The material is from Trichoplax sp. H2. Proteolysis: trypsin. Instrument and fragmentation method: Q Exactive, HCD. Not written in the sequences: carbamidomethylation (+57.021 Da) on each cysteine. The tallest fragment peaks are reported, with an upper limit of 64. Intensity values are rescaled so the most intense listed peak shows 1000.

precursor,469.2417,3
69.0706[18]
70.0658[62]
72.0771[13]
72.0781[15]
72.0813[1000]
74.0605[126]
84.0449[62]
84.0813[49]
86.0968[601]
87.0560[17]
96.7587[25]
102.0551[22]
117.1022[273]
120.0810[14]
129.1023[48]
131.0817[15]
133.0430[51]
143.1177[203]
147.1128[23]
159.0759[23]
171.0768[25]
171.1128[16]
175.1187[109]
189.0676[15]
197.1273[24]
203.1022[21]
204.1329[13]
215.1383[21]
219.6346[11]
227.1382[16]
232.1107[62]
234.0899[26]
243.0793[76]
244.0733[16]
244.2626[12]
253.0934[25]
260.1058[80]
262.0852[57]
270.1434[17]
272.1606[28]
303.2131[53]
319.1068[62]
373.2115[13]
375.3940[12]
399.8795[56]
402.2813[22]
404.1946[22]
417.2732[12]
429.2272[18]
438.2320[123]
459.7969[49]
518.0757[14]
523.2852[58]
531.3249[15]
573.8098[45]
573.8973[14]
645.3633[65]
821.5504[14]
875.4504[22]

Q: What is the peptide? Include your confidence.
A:
1. VCTGITENEVKR | very strong, 99%

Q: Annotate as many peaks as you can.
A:
72.0813	imm V
74.0605	imm T
84.0449	imm E-H2O
84.0813	imm K-NH3
86.0968	imm L/I
87.0560	imm N
102.0551	imm E
131.0817	int. TG-CO
133.0430	imm C(cam)
143.1177	int. GI-CO
159.0759	int. TG
171.1128	int. GI
175.1187	y1
197.1273	int. IT-H2O
215.1383	int. IT
232.1107	a2
234.0899	int. CT-CO
244.0733	int. CT-H2O
260.1058	b2
262.0852	int. CT
272.1606	int. TGI
303.2131	y2
319.1068	int. CTG
402.2813	y3
429.2272	y7-H2O²⁺
438.2320	y7²⁺
523.2852	y9²⁺
531.3249	y4
573.8098	y10²⁺
645.3633	y5
875.4504	y7

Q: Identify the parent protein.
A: Mitochondrial-processing peptidase subunit beta (TRIADDRAFT_63547, B3RIC4, Trichoplax adhaerens), residues 372 to 383.

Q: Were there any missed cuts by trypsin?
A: Total missed: 1 (after K11).

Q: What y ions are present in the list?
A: y1, y2, y3, y4, y5, y7, y9 and y10.